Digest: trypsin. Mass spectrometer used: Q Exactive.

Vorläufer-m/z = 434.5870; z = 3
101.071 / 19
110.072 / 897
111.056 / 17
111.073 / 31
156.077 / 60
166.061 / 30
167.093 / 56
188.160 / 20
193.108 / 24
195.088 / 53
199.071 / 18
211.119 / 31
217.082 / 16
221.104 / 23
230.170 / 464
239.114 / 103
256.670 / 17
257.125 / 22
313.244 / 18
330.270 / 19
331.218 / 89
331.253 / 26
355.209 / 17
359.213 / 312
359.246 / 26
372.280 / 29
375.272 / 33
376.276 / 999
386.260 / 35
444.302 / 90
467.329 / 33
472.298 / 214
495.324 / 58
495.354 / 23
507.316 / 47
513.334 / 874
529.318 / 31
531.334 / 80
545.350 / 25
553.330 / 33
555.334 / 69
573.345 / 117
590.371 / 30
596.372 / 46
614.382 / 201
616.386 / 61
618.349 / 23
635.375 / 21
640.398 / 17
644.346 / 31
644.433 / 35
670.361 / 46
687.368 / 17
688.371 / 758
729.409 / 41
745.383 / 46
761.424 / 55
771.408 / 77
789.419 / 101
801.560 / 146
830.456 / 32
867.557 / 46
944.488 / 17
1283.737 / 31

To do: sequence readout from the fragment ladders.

Precursor record: m/z 434.5870 | charge 3+ | neutral mass 1300.739 Da.

The y series goes from the C-terminus, and its starting value is water plus a proton (19.018):
y1 376.276: +357.258 = K(+229.16)
y2 513.334: +137.058 = H
y3 614.382: +101.048 = T
y4 729.409: +115.027 = D
y5 830.456: +101.047 = T
The whole peptide (MH+) lies 471.29 above the last y ion, matching a gap that fits E + L/I, after taking off the terminal +229.16 (order open)

b ladder, read from the N-terminal end, beginning with a proton (1.007):
b1 359.213: +358.206 = E with the terminal +229.16
b2 472.298: +113.085 = L/I
b3 573.345: +101.047 = T
b4 688.371: +115.026 = D
b5 789.419: +101.048 = T
The last b ion falls 494.32 short of MH+ minus water, which corresponds to a gap that fits H + K(+229.16) (order open)

The match is the peptide [TMT6plex]-ELTDTHK[TMT6plex]. Its calculated mass is 1300.739 Da. Telling L from I takes more than these masses.

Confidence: 0.99
Assignments: imm. H 110.07, imm. H M+1 111.07, internal-TD-18 199.07, internal-TH-28 211.12, internal-TD 217.08, internal-TH-18 221.10, tag ion 230.17, internal-TH 239.11, a1 331.22, b1 359.21, y1-17 359.25, y1 376.28, a2 444.30, b2 472.30, y2-18 495.32, y2 513.33, a3 545.35, b3-18 555.33, b3 573.35, y3-18 596.37, y3 614.38, b4-18 670.36, b4 688.37, y4 729.41, a5 761.42, b5-18 771.41, b5 789.42, y5 830.46